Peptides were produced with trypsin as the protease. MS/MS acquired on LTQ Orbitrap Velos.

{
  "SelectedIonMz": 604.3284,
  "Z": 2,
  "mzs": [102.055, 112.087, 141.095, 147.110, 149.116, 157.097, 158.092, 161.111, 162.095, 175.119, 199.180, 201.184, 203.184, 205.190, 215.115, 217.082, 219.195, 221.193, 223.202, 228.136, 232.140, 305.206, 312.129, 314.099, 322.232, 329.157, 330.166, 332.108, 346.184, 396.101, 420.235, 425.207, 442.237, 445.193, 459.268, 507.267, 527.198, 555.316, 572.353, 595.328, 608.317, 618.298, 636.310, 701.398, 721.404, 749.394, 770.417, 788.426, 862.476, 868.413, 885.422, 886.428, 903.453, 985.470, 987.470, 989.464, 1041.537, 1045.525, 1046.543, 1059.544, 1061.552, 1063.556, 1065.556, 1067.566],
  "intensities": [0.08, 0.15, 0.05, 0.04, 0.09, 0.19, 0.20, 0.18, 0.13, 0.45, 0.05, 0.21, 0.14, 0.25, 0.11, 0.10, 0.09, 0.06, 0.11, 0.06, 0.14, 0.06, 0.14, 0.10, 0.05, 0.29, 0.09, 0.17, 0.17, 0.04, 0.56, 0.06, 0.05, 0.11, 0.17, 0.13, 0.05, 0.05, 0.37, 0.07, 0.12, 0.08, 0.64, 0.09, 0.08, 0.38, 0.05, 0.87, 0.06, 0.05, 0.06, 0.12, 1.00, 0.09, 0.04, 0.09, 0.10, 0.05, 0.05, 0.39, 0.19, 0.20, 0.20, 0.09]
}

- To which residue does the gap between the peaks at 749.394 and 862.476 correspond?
  Observed 113.082, residue mass 113.084, matched to leucine or isoleucine (L/I).

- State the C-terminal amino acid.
  Residue: arginine (R).

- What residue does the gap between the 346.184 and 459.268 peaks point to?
  The gap comes to 113.084. The residue that fits is leucine or isoleucine (L/I), residue mass 113.084.

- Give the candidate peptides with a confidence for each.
  (itraq8)-DSELLNGR, 99%

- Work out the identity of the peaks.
  175.119 y(1), 232.140 y(2), 346.184 y(3), 459.268 y(4), 572.353 y(5), 701.398 y(6), 788.426 y(7), 420.235 b(1), 507.267 b(2), 636.310 b(3), 749.394 b(4), 862.476 b(5), 158.092 y(1)-NH3, 215.115 y(2)-NH3, 329.157 y(3)-NH3, 442.237 y(4)-NH3, 555.316 y(5)-NH3, 770.417 y(7)-H2O, 618.298 b(3)-H2O, 608.317 a(3), 721.404 a(4), 595.328 precursor-H2O++, 217.082 internal-SE, 228.136 internal-LN, 330.166 internal-SEL, 102.055 imm(E), 112.087 imm(R-NH3)